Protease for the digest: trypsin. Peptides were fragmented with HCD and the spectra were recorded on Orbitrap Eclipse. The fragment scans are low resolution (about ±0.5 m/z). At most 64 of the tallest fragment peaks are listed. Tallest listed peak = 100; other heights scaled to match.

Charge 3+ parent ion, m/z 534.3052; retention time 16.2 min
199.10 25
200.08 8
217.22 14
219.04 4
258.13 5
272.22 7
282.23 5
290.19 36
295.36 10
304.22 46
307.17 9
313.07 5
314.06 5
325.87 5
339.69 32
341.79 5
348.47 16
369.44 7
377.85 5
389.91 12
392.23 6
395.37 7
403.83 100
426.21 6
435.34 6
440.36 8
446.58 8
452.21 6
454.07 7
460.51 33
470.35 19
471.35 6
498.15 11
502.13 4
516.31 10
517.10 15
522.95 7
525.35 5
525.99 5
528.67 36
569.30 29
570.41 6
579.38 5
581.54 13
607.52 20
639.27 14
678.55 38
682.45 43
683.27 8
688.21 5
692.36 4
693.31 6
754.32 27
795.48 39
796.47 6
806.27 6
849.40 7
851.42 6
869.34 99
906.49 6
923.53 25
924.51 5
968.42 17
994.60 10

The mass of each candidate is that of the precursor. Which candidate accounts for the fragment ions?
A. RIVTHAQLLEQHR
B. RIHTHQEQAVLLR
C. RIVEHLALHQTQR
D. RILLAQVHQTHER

A: RIVTHAQLLEQHR. b and y ion matches: 19 for A, 1 for B, 3 for C and 5 for D.

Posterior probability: 99%
Explained peaks: [(440.36, "y3"), (569.30, "y4"), (682.45, "y5"), (341.79, "y5++"), (795.48, "y6"), (923.53, "y7"), (994.60, "y8"), (498.15, "y8++"), (369.44, "b3"), (470.35, "b4"), (607.52, "b5"), (304.22, "b5++"), (678.55, "b6"), (339.69, "b6++"), (403.83, "b7++"), (460.51, "b8++"), (517.10, "b9++"), (581.54, "b10++"), (906.49, "y7-NH3"), (579.38, "a5"), (528.67, "prec-H2O+++"), (471.35, "b4 13C"), (570.41, "y4 13C"), (683.27, "y5 13C"), (796.47, "y6 13C"), (924.51, "y7 13C")]